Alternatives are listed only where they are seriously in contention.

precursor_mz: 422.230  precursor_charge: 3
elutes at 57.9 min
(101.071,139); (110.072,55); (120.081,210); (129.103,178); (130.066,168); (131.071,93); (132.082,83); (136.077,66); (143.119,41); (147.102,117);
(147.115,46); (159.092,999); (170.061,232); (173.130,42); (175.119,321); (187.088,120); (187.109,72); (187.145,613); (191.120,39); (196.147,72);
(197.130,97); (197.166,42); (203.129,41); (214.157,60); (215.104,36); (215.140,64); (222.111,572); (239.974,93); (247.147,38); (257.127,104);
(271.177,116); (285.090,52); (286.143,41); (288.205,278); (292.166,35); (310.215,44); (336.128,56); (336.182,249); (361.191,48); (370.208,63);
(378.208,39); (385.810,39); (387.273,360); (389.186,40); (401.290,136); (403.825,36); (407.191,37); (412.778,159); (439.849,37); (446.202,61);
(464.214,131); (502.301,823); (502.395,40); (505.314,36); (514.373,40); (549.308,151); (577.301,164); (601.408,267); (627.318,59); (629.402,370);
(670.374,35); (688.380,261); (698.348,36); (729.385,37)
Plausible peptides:
1) KYN[Deamidated]GIWDVIR | 0.98
Mods: deamidation on N3 | Calculated monoisotopic mass: 1263.6612 Da | Intensity explained: 46% | Cleavages seen: 8 of 9 | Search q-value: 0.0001 | From protein: Mitochondrial fusion and transport protein UGO1 (UGO1, Q03327) | Measured neutral mass: 1263.668 Da
Ion assignments: 136.08 is Imm-Y | 159.09 is Imm-W | 175.12 is y1 | 187.11 is int(DV-CO) | 215.10 is int(DV) | 271.18 is y2-NH3 | 286.14 is int(N[Deamidated]GI) | 288.21 is y2 | 292.17 is b2 | 336.18 is y5-NH3²⁺ | 387.27 is y3 | 389.19 is b3-H2O | 407.19 is b3 | 446.20 is b4-H2O | 464.21 is b4 | 502.30 is y4 | 549.31 is a5 | 577.30 is b5 | 670.37 is y5-H2O | 688.38 is y5

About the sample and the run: The sample originates from Saccharomyces cerevisiae. Proteolysis was carried out with trypsin. Fragmented using HCD.